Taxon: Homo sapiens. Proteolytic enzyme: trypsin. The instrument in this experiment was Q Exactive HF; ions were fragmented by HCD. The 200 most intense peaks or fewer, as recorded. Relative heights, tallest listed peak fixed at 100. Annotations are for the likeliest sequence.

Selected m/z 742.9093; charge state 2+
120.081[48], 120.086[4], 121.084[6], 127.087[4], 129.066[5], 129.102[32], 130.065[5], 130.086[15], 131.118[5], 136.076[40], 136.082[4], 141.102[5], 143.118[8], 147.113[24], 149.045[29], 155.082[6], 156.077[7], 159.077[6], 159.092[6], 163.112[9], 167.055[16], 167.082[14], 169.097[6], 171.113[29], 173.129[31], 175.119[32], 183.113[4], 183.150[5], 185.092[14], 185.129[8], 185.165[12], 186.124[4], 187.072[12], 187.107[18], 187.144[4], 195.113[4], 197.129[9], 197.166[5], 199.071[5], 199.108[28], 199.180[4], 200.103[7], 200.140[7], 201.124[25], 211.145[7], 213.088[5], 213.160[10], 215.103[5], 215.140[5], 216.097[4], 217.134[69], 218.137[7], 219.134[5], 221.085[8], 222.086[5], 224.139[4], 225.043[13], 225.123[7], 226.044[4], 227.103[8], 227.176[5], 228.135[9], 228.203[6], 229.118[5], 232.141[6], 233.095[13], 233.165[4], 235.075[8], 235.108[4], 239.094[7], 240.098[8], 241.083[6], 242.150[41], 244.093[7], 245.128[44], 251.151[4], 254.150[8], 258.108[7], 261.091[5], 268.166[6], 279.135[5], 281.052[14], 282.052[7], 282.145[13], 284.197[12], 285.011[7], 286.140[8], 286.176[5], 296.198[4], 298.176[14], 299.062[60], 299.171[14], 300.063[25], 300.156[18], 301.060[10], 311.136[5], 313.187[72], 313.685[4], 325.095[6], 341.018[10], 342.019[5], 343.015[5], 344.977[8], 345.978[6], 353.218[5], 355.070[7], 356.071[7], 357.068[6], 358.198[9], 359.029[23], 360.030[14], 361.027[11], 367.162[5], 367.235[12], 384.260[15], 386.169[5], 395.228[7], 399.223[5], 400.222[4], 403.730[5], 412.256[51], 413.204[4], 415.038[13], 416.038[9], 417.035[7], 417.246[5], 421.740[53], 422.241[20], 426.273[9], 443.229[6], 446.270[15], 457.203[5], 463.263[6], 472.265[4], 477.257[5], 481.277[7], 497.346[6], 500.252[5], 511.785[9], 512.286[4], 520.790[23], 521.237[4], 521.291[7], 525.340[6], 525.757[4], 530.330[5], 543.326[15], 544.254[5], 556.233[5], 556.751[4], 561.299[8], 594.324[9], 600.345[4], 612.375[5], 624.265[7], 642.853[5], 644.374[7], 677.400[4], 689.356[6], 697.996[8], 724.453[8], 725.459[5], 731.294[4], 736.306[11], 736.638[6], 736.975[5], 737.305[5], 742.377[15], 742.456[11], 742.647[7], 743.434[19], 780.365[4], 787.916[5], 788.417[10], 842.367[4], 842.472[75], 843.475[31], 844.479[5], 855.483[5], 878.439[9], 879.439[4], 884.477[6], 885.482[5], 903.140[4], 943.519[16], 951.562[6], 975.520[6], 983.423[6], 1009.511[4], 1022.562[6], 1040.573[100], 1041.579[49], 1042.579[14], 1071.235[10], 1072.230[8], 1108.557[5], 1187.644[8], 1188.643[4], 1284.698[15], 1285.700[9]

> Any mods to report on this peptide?
No, none to report.

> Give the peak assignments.
175.12 [y1 +R], 232.14 [y2 +G], 446.27 [y4 +LT], 543.33 [y5 +P], 644.37 [y6 +T], 842.47 [y8 +PT], 421.74 [y8++], 943.52 [y9 +T], 472.27 [y9++], 1040.57 [y10 +P], 520.79 [y10++], 1187.64 [y11 +F], 594.32 [y11++], 1284.70 [y12 +P], 642.85 [y12++], 201.12 [b2 +SI], 298.18 [b3 +P], 463.26 [y9-H2O++], 1022.56 [y10-H2O], 511.79 [y10-H2O++], 183.11 [b2-H2O], 173.13 [a2], 282.15 [internal-TPT-H2O], 300.16 [internal-TPT], 443.23 [internal-PFPT], 120.08 [F immonium], 121.08 [F immonium isotope], 422.24 [y8++ isotope], 512.29 [y10-H2O++ isotope], 521.29 [y10++ isotope], 843.48 [y8 isotope], 844.48 [y8 2nd isotope], 1041.58 [y10 isotope], 1042.58 [y10 2nd isotope], 1188.64 [y11 isotope], 1285.70 [y12 isotope]

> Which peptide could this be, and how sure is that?
SIPFPTPTTPLTGR
Confidence: high, 99%
Alternatives: none

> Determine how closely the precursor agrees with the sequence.
Taking 742.9090 as the calculated m/z, the error equals +0.4 ppm.

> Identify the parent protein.
Ubiquitin-associated protein 2-like (UBAP2L, Q14157), residues 836 to 849.